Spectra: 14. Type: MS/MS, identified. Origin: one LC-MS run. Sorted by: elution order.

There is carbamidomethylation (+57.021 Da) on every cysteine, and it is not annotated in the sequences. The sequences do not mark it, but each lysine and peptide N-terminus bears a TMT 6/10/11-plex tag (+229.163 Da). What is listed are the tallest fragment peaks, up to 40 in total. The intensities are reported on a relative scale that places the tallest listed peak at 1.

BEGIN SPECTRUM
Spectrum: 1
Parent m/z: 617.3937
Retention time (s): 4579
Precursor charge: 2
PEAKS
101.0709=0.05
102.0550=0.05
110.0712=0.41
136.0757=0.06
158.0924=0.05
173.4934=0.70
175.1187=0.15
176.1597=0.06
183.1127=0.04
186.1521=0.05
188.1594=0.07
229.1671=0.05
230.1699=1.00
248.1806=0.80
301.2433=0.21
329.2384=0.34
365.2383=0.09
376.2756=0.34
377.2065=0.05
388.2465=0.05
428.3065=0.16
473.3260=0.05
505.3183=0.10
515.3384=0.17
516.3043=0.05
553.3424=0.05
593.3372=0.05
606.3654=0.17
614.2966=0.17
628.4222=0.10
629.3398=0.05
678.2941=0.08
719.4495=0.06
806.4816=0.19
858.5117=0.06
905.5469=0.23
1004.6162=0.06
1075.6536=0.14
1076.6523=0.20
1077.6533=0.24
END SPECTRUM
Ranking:
1) VVSLTEK (high)
Error: -1.4 ppm
Assigned peaks:
  102.0550 imm. E
  230.1699 intact tag
  301.2433 a1
  329.2384 b1
  376.2756 y1
  428.3065 b2
  505.3183 y2
  515.3384 b3
  606.3654 y3
  628.4222 b4
  719.4495 y4
  806.4816 y5
  858.5117 b6
  905.5469 y6

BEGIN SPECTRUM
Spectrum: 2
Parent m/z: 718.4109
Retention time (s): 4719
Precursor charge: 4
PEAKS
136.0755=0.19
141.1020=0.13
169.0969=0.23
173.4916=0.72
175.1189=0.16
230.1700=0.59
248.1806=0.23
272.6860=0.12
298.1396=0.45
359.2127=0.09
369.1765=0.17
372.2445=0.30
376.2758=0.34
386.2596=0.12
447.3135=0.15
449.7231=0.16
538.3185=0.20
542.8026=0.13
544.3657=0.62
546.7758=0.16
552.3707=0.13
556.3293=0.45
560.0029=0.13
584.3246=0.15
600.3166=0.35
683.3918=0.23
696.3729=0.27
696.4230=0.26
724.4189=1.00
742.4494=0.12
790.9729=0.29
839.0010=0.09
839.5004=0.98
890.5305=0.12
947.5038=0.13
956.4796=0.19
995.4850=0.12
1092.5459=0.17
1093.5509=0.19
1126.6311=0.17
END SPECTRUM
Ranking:
1) AAPSPAPAEATPPKPGEAEVPAK (fairly high)
Error: -0.5 ppm
Assigned peaks:
  141.1020 AP-CO internal
  169.0969 AP internal
  230.1700 intact tag
  272.6860 y3++
  298.1396 PAE internal
  369.1765 APAE internal
  372.2445 b2
  376.2758 y1
  447.3135 y2
  538.3185 b4-H2O
  544.3657 y3
  552.3707 PPK internal
  556.3293 b4
  560.0029 y12+++
  696.4230 a6
  724.4189 b6
  742.4494 y10++
  790.9729 y11++
  839.5004 y12++
  1126.6311 y9

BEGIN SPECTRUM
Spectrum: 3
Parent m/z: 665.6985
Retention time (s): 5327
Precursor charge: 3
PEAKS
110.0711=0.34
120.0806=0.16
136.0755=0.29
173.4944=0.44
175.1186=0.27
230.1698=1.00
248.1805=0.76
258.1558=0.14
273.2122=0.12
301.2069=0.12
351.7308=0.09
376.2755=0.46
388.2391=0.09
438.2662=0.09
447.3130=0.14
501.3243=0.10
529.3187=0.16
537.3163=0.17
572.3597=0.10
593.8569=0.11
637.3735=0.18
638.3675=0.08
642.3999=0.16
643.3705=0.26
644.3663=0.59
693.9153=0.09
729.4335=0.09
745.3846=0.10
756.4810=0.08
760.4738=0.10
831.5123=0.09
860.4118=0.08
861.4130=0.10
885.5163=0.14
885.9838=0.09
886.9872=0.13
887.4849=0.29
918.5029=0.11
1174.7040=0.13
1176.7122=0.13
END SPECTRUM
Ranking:
1) DKLEEISLASEM(ox)R (fairly high)
Error: -1.2 ppm
Assigned peaks:
  175.1186 y1
  230.1698 intact tag
  258.1558 y2-CH4SO
  351.7308 b2++
  537.3163 b5++
  593.8569 b6++
  637.3735 b7++
  644.3663 precursor-CH4SO+++
  693.9153 b8++
  729.4335 b9++
  745.3846 y7-CH4SO
Probable co-eluting peptide: ASIAALEAK [z=2] - y1 376.2755, b2 388.2391, y2 447.3130, b3 501.3243, b4 572.3597, b6 756.4810, y5 760.4738, y6 831.5123

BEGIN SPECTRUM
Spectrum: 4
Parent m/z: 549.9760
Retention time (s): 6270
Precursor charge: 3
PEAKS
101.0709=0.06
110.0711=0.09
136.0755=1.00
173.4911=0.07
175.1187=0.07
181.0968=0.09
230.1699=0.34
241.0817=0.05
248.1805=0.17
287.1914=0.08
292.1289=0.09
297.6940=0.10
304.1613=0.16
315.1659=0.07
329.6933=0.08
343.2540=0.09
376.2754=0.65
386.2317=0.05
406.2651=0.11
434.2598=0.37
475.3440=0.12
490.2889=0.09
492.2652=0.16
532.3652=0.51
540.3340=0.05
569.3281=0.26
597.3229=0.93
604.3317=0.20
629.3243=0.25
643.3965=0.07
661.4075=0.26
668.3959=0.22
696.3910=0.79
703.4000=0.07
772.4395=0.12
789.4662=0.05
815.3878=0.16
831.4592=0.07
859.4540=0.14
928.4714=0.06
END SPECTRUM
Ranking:
1) GFYVYQEGVK (high)
Error: -0.7 ppm
Assigned peaks:
  101.0709 imm. Q
  136.0755 imm. Y
  230.1699 intact tag
  287.1914 b1
  292.1289 YQ internal
  376.2754 y1
  386.2317 y5-H2O++
  406.2651 a2
  434.2598 b2
  475.3440 y2
  532.3652 y3
  569.3281 a3
  597.3229 b3
  643.3965 y4-H2O
  661.4075 y4
  668.3959 a4
  696.3910 b4
  772.4395 y5-NH3
  789.4662 y5
  831.4592 a5
  859.4540 b5

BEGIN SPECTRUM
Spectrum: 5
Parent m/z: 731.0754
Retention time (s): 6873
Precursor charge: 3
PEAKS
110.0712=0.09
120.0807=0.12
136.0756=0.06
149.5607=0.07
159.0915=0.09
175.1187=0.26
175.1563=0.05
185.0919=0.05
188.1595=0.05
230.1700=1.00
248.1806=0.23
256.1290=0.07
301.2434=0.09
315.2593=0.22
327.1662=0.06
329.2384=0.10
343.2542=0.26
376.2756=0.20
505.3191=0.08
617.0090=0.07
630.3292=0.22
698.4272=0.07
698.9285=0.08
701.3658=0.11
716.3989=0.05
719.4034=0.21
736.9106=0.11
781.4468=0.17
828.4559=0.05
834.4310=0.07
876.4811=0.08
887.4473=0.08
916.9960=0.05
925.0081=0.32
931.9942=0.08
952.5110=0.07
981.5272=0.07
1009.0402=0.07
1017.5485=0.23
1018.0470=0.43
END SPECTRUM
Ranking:
1) VGEDAWIKDTTGTALR (high)
Error: -0.3 ppm
Assigned peaks:
  159.0915 imm. W
  175.1187 y1
  230.1700 intact tag
  301.2434 a1
  329.2384 b1
  630.3292 b4
  701.3658 b5
  719.4034 y7
  736.9106 b9++
  781.4468 y12++
  834.4310 y8
  887.4473 b6
  916.9960 b13++
  931.9942 y15++
  952.5110 b14++

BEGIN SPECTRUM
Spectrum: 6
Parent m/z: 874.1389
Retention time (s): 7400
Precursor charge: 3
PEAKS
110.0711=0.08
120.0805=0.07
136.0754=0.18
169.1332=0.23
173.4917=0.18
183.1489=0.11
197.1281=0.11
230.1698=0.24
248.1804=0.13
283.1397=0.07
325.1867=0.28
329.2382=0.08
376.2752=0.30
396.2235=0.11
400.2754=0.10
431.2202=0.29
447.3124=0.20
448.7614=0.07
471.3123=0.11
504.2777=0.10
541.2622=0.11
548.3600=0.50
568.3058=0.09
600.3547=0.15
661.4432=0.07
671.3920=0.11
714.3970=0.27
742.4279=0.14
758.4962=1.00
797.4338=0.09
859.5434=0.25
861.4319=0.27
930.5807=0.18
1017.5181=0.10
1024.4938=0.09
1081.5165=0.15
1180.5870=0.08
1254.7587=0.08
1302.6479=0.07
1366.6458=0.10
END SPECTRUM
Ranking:
1) VAAENM(ox)YGVGEPVQATPITAK (high)
Error: -1.3 ppm
Assigned peaks:
  136.0754 imm. Y
  169.1332 PV-CO internal
  197.1281 PV internal
  230.1698 intact tag
  325.1867 PVQ internal
  329.2382 b1
  376.2752 y1
  396.2235 PVQA internal
  400.2754 b2
  447.3124 y2
  471.3123 b3
  548.3600 y3
  600.3547 b4
  661.4432 y4
  714.3970 b5
  758.4962 y5
  797.4338 b6-CH4SO
  859.5434 y6
  861.4319 b6
  930.5807 y7
  1017.5181 b8-CH4SO
  1024.4938 b7
  1081.5165 b8
  1180.5870 b9
  1254.7587 y10
  1302.6479 b11-CH4SO
  1366.6458 b11

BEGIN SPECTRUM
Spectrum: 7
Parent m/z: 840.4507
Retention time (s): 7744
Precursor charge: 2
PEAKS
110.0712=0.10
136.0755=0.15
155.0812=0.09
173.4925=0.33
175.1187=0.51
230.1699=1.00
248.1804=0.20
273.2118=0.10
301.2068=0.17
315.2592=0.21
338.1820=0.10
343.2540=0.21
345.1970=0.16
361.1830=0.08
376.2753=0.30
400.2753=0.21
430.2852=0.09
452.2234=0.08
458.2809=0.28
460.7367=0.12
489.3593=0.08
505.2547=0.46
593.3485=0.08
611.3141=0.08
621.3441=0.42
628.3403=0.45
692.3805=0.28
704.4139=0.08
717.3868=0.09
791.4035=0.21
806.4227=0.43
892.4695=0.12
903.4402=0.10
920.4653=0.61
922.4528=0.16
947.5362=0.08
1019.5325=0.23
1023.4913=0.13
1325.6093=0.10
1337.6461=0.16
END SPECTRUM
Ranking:
1) IGPVTYSIDGCIR (fairly high)
Error: -2.8 ppm
Assigned peaks:
  136.0755 imm. Y
  175.1187 y1
  230.1699 intact tag
  315.2592 a1
  343.2540 b1
  400.2753 b2
  505.2547 y4
  947.5362 b7
  1337.6461 y12

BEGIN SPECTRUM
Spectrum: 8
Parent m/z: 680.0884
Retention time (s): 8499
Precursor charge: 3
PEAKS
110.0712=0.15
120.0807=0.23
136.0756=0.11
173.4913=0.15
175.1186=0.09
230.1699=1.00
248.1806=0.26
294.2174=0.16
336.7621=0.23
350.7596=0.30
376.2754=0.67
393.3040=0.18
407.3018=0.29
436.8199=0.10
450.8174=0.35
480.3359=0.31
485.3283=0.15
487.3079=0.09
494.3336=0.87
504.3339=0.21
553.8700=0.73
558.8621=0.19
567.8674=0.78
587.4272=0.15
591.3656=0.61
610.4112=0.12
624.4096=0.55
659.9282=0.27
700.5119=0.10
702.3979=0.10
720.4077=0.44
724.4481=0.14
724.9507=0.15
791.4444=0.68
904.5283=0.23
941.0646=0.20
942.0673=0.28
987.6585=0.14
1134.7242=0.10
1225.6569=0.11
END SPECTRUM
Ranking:
1) KLLSSFLAESQK (high)
Error: -0.4 ppm
Assigned peaks:
  120.0807 imm. F
  230.1699 intact tag
  294.2174 b1++
  350.7596 b2++
  376.2754 y1
  407.3018 b3++
  450.8174 b4++
  485.3283 b5-H2O++
  487.3079 y2-NH3
  494.3336 b5++
  504.3339 y2
  558.8621 b6-H2O++
  567.8674 b6++
  587.4272 b1
  591.3656 y3
  624.4096 b7++
  659.9282 b8++
  700.5119 b2
  702.3979 y4-H2O
  720.4077 y4
  724.4481 b9++
  724.9507 b9++ 13C
  791.4444 y5
  904.5283 y6
  987.6585 b5
  1134.7242 b6
  1225.6569 y9

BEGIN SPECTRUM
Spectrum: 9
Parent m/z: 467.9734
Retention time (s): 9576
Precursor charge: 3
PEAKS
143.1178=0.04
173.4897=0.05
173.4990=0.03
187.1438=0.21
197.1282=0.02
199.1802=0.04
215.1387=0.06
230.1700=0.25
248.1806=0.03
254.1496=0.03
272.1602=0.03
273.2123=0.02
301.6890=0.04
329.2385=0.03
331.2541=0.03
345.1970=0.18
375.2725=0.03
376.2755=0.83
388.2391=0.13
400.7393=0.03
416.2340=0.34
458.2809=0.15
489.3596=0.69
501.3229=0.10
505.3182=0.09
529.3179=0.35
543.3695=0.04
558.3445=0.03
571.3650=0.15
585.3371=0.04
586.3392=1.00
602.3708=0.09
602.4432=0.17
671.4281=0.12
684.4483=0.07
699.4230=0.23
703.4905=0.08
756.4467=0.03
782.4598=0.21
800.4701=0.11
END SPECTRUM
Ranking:
1) DALGITLIK (high)
Error: -1.8 ppm
Assigned peaks:
  187.1438 IT-CO internal
  197.1282 IT-H2O internal
  215.1387 IT internal
  230.1700 intact tag
  254.1496 GIT-H2O internal
  272.1602 GIT internal
  345.1970 b1
  376.2755 y1
  388.2391 a2
  416.2340 b2
  489.3596 y2
  501.3229 a3
  529.3179 b3
  558.3445 a4
  586.3392 b4
  602.4432 y3
  671.4281 a5
  699.4230 b5
  703.4905 y4
  782.4598 b6-H2O
  800.4701 b6

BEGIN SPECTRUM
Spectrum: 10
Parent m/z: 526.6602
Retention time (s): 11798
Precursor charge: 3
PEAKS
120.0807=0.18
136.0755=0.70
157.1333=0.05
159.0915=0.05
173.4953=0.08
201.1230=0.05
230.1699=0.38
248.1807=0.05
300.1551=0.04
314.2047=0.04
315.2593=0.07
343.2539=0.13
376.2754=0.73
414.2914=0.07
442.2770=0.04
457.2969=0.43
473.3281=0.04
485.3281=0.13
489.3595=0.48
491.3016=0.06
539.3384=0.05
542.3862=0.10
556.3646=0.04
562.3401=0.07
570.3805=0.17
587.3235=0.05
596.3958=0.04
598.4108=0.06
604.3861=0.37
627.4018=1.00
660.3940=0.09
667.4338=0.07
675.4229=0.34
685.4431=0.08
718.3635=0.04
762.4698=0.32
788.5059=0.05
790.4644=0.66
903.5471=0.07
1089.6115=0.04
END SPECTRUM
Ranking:
1) LNIGYLADLK (high)
Error: -0.4 ppm
Assigned peaks:
  136.0755 imm. Y
  230.1699 intact tag
  300.1551 LAD internal
  315.2593 a1
  343.2539 b1
  376.2754 y1
  457.2969 b2
  489.3595 y2
  542.3862 a3
  570.3805 b3
  604.3861 y3
  627.4018 b4
  675.4229 y4
  762.4698 a5
  788.5059 y5
  790.4644 b5
  903.5471 b6
  1089.6115 b8

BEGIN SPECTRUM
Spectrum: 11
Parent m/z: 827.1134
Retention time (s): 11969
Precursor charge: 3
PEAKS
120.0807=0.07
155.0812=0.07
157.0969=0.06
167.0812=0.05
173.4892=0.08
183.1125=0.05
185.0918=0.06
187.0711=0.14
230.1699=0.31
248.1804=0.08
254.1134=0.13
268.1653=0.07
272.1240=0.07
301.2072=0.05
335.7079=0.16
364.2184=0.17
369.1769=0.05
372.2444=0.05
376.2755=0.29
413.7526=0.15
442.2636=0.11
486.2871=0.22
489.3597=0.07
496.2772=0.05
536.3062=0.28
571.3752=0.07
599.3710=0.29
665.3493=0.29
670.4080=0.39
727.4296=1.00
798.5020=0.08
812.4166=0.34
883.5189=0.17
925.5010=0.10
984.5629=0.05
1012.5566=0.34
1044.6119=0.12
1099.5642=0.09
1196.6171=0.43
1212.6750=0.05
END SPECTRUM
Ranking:
1) AANLAGVGELSAPSSLFECK (high)
Error: -0.4 ppm
Assigned peaks:
  120.0807 imm. F
  157.0969 GV internal
  167.0812 PS-H2O internal
  185.0918 PS internal
  187.0711 GE internal
  230.1699 intact tag
  254.1134 PSS-H2O internal
  272.1240 PSS internal
  301.2072 b1
  372.2444 b2
  376.2755 y1
  486.2871 b3
  536.3062 y2
  571.3752 a4
  599.3710 b4
  665.3493 y3
  670.4080 b5
  727.4296 b6
  812.4166 y4
  883.5189 b8
  925.5010 y5
  984.5629 a9
  1012.5566 b9
  1099.5642 y7
  1196.6171 y8
  1212.6750 b11

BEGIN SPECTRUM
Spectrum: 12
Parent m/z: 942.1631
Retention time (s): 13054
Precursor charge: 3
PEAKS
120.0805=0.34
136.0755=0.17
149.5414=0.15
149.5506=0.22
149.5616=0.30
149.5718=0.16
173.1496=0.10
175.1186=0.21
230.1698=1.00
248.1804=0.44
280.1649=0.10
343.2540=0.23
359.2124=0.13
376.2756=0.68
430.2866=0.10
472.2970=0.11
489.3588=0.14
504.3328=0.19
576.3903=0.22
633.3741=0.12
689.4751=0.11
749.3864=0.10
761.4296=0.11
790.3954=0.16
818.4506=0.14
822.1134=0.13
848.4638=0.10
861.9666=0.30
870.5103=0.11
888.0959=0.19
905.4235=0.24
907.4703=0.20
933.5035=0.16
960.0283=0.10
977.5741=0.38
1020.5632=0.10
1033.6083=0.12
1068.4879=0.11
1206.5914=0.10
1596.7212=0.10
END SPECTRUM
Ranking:
1) EVTFNSLLCPSDAGASEQLSLK (fairly high)
Error: -2.0 ppm
Assigned peaks:
  120.0805 imm. F
  230.1698 intact tag
  359.2124 b1
  376.2756 y1
  430.2866 a2
  489.3588 y2
  576.3903 y3
  689.4751 y4
  907.4703 b6
  1020.5632 b7
  1033.6083 y7

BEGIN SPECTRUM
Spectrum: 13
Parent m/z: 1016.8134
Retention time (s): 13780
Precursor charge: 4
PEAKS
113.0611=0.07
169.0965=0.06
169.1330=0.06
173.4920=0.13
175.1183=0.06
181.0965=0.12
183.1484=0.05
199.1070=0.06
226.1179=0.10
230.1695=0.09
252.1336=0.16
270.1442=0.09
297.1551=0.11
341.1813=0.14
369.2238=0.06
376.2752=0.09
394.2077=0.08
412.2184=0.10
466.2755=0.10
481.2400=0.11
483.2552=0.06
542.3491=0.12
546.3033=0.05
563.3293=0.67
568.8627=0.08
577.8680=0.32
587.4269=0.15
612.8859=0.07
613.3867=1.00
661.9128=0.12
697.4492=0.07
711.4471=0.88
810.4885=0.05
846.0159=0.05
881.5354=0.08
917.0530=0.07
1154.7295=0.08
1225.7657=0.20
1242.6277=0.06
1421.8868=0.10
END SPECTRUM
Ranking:
1) KPAAGLSAAPVPTAAAAPSPAGAPLLDFGNDFVPPPPR (fairly high)
Error: -1.4 ppm
Assigned peaks:
  169.0965 PA internal
  175.1183 y1
  181.0965 PT-H2O internal
  199.1070 PT internal
  226.1179 PAG internal
  230.1695 intact tag
  252.1336 PTA-H2O internal
  270.1442 PTA internal
  297.1551 PAAG internal
  341.1813 PTAA internal
  369.2238 y3
  394.2077 PAGAP internal
  412.2184 PTAAA internal
  466.2755 y4
  481.2400 PSPAGA internal
  483.2552 PTAAAA internal
  542.3491 b7++
  546.3033 y5-NH3
  563.3293 y5
  568.8627 b8-H2O++
  577.8680 b8++
  587.4269 b1
  613.3867 b9++
  661.9128 b10++
  711.4471 b11++
  846.0159 b14++
  881.5354 b15++
  917.0530 b16++
  1154.7295 b8
  1225.7657 b9
  1242.6277 y11
  1421.8868 b11

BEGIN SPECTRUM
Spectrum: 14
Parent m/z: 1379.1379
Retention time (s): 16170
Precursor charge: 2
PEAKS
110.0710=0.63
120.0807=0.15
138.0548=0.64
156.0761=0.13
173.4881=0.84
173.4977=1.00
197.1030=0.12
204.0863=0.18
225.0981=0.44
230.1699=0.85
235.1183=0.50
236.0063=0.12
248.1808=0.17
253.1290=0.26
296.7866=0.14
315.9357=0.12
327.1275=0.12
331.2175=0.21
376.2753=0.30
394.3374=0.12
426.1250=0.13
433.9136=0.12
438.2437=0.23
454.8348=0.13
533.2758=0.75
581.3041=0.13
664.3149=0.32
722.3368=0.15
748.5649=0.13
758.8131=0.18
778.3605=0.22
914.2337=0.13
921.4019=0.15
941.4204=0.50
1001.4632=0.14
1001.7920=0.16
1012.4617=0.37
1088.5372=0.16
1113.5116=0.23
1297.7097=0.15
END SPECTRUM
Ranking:
1) TSDMGGYATCQDFTEAVIGALSHP (fairly high)
Error: -0.4 ppm
Assigned peaks:
  110.0710 imm. H
  120.0807 imm. F
  230.1699 intact tag
  235.1183 y2-H2O
  253.1290 y2
  331.2175 b1
  533.2758 b3
  581.3041 y6
  664.3149 b4
  778.3605 b6
  941.4204 b7
  1012.4617 b8
  1113.5116 b9

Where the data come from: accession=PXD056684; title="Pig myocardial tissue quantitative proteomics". Source species: Sus scrofa domesticus. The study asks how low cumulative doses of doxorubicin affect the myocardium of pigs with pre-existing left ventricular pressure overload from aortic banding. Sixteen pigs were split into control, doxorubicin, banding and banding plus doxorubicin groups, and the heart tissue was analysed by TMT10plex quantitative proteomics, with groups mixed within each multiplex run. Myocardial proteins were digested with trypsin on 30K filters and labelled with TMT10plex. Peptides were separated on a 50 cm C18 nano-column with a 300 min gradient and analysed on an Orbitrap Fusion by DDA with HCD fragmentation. Recorded for this sample: strain: Large White; material: myocardial tissue. Proteins were subjected to digestion with trypsin. Note that the data were acquired on Orbitrap Fusion with HCD fragmentation.